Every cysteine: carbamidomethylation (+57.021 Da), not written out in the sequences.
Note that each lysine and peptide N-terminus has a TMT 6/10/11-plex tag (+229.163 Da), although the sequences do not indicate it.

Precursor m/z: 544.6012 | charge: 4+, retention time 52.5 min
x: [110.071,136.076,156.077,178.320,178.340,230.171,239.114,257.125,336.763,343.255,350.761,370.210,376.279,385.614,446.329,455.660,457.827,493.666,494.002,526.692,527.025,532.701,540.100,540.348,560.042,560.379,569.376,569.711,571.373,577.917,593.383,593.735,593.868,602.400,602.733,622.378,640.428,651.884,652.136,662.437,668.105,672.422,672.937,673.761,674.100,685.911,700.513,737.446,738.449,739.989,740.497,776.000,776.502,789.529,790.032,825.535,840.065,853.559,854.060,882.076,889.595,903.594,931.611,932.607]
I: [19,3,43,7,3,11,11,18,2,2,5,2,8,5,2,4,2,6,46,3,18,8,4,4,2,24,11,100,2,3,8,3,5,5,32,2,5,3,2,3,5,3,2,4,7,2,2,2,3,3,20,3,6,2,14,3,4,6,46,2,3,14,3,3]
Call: LKPKPIDVQVITH
Posterior probability: 99%
Elemental formula: C93[13C]12H178N21[15N]3O24; Calculated monoisotopic mass: 2174.3759 Da; Error: -0.1 ppm; Protein: Actin-related protein 3 (ACTR3, P61158); Protein positions: 358-370; Peptide ends: one end was not made by the enzyme
Interpreted peaks:
156.077  y1 +H
257.125  y2 +T
370.210  y3 +I
738.449  y11(2+)
343.255  b1 +L
700.513  b2 +K
350.761  b2(2+)
577.917  b4(2+) +PK
385.614  b4(3+)
455.660  b6(3+) +PI
740.497  b7(2+) +D
494.002  b7(3+)
790.032  b8(2+) +V
527.025  b8(3+)
854.060  b9(2+) +Q
569.711  b9(3+)
903.594  b10(2+) +V
602.733  b10(3+)
640.428  b11(3+) +I
239.114  y2-18
540.100  parent-18(4+)
540.348  parent-17(4+)
110.071  immonium H
230.171  cleaved tag

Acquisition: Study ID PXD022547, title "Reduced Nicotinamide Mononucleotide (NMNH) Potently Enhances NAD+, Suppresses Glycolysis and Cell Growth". Organism(s): Homo sapiens. Sample conditions: material: cultured cells. Proteins were digested with trypsin. Peptides were fragmented with HCD and the spectra were recorded on Orbitrap Fusion Lumos.